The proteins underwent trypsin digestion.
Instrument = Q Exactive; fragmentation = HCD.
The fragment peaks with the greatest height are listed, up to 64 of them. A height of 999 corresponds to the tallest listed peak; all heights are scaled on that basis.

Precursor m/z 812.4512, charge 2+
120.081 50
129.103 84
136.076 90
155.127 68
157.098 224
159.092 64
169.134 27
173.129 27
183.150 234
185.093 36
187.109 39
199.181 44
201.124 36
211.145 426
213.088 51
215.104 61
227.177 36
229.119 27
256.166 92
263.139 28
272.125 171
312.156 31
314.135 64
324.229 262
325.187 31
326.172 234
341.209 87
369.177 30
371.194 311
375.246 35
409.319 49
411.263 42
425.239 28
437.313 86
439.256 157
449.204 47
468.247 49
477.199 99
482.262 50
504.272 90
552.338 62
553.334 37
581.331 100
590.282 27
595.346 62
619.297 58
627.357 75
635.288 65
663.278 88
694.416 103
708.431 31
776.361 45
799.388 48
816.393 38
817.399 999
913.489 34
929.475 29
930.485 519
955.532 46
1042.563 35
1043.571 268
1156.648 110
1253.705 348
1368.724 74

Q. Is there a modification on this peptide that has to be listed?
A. Yes, as follows: a heavy SILAC label on K14.

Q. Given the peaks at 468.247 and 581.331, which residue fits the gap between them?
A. The peaks are 113.084 apart, matching leucine or isoleucine (L/I) with residue mass 113.084.

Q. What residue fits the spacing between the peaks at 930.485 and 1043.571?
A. Gap of 113.086 observed, consistent with residue mass 113.084 for leucine or isoleucine (L/I).

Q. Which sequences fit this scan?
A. VGVDPLIIPTDYWK[+8.0142], confident

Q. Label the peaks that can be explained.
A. 155.13 y1+ | 341.21 y2+ | 504.27 y3+ | 619.30 y4+ | 817.40 y6+ | 930.49 y7+ | 1043.57 y8+ | 1156.65 y9+ | 1253.71 y10+ | 627.36 y10++ | 1368.72 y11+ | 157.10 b2+ | 256.17 b3+ | 371.19 b4+ | 468.25 b5+ | 581.33 b6+ | 694.42 b7+ | 799.39 y6-H2O+ | 129.10 a2+ | 553.33 a6+ | 183.15 int(PL-CO) | 185.09 int(DP-CO) | 187.11 int(VD-CO) | 199.18 int(LI-CO) | 211.15 int(PL) | 213.09 int(DP) | 215.10 int(VD) | 227.18 int(LI) | 272.13 int(GVD) | 312.16 int(VDP) | 314.14 int(PTD) | 324.23 int(PLI) | 326.17 int(DPL) | 369.18 int(GVDP) | 425.24 int(VDPL) | 437.31 int(PLII) | 439.26 int(DPLI) | 477.20 int(PTDY) | 663.28 int(PTDYW) | 136.08 imm. Y | 159.09 imm. W